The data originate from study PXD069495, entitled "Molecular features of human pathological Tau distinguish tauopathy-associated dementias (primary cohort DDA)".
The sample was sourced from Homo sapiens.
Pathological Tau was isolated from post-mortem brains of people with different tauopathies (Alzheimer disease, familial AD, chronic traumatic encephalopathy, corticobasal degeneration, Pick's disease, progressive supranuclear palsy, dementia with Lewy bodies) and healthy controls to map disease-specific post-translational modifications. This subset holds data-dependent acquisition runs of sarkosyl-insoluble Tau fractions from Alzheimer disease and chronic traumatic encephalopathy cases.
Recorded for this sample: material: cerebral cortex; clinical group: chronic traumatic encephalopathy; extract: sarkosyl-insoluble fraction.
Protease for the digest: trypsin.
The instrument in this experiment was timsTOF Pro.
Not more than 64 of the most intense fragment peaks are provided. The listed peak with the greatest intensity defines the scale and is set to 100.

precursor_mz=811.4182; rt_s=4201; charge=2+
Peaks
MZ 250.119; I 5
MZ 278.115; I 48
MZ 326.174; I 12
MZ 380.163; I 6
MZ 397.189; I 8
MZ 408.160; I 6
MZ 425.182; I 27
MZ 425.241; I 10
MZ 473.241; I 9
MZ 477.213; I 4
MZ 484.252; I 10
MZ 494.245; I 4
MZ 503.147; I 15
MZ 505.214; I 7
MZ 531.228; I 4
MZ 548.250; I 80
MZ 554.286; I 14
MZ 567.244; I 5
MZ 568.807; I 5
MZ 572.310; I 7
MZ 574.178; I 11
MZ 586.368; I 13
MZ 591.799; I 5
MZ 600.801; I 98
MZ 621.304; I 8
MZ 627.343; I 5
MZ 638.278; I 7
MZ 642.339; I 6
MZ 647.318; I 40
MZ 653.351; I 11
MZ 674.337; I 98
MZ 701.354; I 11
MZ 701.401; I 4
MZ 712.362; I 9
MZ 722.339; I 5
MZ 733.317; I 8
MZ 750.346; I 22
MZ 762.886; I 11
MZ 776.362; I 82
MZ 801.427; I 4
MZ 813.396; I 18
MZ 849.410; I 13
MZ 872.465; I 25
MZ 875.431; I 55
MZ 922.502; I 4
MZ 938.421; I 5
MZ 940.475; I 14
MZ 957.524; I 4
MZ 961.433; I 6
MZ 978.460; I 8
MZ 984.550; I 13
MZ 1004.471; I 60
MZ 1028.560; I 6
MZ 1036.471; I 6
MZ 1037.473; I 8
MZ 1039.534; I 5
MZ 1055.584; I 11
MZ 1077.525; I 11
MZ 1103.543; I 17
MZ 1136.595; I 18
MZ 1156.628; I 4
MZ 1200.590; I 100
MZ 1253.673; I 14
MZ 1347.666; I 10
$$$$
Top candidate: PPQEDAPSVDIANIR, probability 65%
Peak annotations: 586.368 (y5+), 701.401 (y6+), 984.550 (y9+), 1055.584 (y10+), 762.886 (y14++), 567.244 (b5+), 638.278 (b6+), 1036.471 (b10+)